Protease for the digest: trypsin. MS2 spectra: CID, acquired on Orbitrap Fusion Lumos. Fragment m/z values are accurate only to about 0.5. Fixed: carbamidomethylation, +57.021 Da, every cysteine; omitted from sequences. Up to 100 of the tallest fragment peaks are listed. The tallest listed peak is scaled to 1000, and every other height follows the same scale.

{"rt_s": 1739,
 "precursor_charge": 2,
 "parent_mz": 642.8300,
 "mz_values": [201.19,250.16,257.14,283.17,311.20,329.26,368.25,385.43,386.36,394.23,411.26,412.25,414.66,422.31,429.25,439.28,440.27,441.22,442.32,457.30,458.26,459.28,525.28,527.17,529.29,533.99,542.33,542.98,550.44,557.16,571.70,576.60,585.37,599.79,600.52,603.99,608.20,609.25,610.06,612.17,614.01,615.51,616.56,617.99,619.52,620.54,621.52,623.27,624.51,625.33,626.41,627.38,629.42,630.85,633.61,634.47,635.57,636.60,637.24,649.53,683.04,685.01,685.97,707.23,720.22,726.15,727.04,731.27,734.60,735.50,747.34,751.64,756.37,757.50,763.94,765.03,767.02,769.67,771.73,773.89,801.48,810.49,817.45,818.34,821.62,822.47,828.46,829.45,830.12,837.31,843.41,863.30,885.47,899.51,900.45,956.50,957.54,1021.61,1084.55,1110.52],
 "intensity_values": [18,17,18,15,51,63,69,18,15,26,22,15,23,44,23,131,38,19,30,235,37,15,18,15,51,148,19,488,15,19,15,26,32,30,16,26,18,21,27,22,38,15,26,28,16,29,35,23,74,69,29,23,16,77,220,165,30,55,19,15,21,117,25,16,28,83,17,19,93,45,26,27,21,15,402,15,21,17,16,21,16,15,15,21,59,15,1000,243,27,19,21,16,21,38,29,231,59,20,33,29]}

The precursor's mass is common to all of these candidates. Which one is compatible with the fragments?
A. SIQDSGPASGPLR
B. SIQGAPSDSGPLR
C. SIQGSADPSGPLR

B, i.e. SIQGAPSDSGPLR.

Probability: 99%
Annotated peaks: y8 (828.46); y11 2+ (542.98); y8 isotope (829.45); b5 (457.30); y10 (956.50); prec-H2O 2+ (633.61); y11-H2O 2+ (533.99); b5-H2O (439.28); b3 (329.26); y10 isotope (957.54); y5 (529.29); b3-H2O (311.20); y9 (899.51); b5 isotope (458.26); y11 (1084.55); y4 (442.32); b10 (900.45); b12 (1110.52); b7-H2O (623.27); a5 (429.25); b8 (756.37); b9 (843.41)